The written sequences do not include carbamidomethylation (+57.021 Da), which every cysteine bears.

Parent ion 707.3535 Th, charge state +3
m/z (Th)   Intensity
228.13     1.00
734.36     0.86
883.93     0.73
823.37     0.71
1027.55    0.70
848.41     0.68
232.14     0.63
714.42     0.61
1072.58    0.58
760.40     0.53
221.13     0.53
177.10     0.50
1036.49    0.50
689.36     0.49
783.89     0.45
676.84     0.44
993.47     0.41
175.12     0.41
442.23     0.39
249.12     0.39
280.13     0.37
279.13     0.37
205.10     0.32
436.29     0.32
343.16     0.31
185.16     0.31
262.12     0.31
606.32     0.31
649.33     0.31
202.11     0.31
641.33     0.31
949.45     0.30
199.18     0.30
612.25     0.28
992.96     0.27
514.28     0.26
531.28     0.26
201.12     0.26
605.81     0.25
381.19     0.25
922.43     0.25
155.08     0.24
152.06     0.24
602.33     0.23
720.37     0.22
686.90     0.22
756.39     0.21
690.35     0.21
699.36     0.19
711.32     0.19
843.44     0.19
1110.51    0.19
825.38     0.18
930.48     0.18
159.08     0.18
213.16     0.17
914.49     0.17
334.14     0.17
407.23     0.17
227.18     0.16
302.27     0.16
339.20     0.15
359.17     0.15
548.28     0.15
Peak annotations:
175.12 → y1 +R
531.28 → y4 +IQD
602.33 → y5 +A
689.36 → y6 +S
760.40 → y7 +A
1027.55 → y10 +PGL
514.28 → y10++
159.08 → b2 +SA
Proposed peptide: SASFQLGCIEPGLASAIQDR
How sure: 90%
Modifications: only the fixed ones | Molecular formula: C90H146N26O31S | Error: +0.9 ppm | Intensity explained: 14% | Backbone bonds with an ion: 7 of 19 | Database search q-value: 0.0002 | Taxon: Ectocarpus siliculosus | Observed mass: 2119.039 Da | Order not shown by the fragments: S1-A2, S3-E10, P11-L13, I17-D19

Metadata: This one is from Ectocarpus siliculosus. Sample conditions: strain: Ec32; material: histones from isolated nuclei; extract: acid-extracted histones, SDS-PAGE gel band, protease digest. Enzyme: trypsin. Instrument: Q Exactive HF-X; fragmentation: HCD.